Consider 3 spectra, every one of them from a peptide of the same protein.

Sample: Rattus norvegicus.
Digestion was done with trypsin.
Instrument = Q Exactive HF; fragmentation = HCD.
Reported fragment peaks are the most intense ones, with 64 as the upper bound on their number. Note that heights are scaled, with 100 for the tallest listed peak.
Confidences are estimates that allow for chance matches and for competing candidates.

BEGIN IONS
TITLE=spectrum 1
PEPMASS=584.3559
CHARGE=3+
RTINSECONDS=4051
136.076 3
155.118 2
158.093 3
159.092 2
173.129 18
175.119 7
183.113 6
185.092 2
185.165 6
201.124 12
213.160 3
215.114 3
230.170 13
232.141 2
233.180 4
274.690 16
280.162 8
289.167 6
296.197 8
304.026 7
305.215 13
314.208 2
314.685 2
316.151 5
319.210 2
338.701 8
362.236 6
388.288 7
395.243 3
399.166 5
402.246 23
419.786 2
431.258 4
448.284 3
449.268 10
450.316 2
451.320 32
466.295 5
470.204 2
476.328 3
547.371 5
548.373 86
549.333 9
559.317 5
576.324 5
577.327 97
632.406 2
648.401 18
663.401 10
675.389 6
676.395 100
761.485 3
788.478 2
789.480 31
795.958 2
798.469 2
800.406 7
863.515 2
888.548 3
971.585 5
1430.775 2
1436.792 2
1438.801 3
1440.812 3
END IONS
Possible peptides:
1) (tmtpro)-GSQVLVTVDPK(tmtpro) - very strong
Peak assignments: 451.320 -> y1, 548.373 -> y2, 274.690 -> y2 2+, 663.401 -> y3, 863.515 -> y5, 362.236 -> b1, 449.268 -> b2, 577.327 -> b3, 676.395 -> b4, 789.480 -> b5, 888.548 -> b6, 431.258 -> b2-H2O, 559.317 -> b3-H2O, 971.585 -> b7-H2O, 549.333 -> a3, 648.401 -> a4, 761.485 -> a5, 173.129 -> int. VT-CO, 183.113 -> int. VT-H2O, 185.165 -> int. VL-CO, 201.124 -> int. VT, 213.160 -> int. VL, 296.197 -> int. LVT-H2O, 314.208 -> int. LVT, 316.151 -> int. TVD, 305.215 -> cleaved tag

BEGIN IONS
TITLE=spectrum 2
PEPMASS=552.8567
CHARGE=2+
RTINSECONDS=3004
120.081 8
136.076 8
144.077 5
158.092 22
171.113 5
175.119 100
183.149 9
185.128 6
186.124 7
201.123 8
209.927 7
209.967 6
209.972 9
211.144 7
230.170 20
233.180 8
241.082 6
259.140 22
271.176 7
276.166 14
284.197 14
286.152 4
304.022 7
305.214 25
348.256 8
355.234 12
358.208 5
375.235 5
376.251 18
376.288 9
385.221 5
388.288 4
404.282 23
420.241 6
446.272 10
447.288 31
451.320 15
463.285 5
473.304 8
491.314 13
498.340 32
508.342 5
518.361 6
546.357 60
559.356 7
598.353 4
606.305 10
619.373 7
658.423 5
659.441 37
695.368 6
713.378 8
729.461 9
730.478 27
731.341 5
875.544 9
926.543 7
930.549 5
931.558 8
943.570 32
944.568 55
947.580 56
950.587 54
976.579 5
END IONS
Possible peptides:
1) (tmtpro)-AAVIAVTR - very strong
Peak assignments: 175.119 -> y1, 276.166 -> y2, 375.235 -> y3, 446.272 -> y4, 559.356 -> y5, 658.423 -> y6, 729.461 -> y7, 376.251 -> b1, 447.288 -> b2, 546.357 -> b3, 659.441 -> b4, 730.478 -> b5, 158.092 -> y1-NH3, 259.140 -> y2-NH3, 358.208 -> y3-NH3, 271.176 -> y5-H2O 2+, 348.256 -> a1, 518.361 -> a3, 171.113 -> int. AV, 185.128 -> int. IA, 201.123 -> int. VT, 284.197 -> int. AVI, 355.234 -> int. AVIA, 305.214 -> cleaved tag

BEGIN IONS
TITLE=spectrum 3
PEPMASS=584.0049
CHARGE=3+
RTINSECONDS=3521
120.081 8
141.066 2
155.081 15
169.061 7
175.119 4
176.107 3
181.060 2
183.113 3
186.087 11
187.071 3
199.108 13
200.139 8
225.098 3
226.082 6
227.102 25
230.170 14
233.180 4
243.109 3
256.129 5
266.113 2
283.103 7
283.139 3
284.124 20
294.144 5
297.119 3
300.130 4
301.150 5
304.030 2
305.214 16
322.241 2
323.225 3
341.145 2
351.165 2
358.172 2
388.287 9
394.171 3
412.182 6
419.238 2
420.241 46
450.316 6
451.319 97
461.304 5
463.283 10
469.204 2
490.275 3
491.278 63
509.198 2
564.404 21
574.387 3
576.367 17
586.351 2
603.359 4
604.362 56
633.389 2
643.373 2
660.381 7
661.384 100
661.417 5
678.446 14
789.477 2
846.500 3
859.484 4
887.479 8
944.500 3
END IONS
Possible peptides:
1) (tmtpro)-DALGPEGQNIK(tmtpro) - very strong
Peak assignments: 451.319 -> y1, 564.404 -> y2, 678.446 -> y3, 420.241 -> b1, 491.278 -> b2, 604.362 -> b3, 661.384 -> b4, 887.479 -> b6, 944.500 -> b7, 661.417 -> y3-NH3, 789.477 -> y4-NH3, 846.500 -> y5-NH3, 586.351 -> b3-H2O, 643.373 -> b4-H2O, 463.283 -> a2, 576.367 -> a3, 633.389 -> a4, 859.484 -> a6, 155.081 -> int. GP, 169.061 -> int. EG-H2O, 186.087 -> int. GQ, 187.071 -> int. EG, 199.108 -> int. PE-CO, 227.102 -> int. PE, 243.109 -> int. QN, 266.113 -> int. GPE-H2O, 284.124 -> int. GPE, 300.130 -> int. GQN, 341.145 -> int. GPEG, 412.182 -> int. PEGQ, 305.214 -> cleaved tag

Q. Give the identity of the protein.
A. Pyruvate kinase PKLR (Pklr, P12928).

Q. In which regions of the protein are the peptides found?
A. GSQVLVTVDPK (180-190), DALGPEGQNIK (299-309), AAVIAVTR (491-498).

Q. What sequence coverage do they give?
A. Residues covered: 30; residues in the protein: 574; coverage: 5%.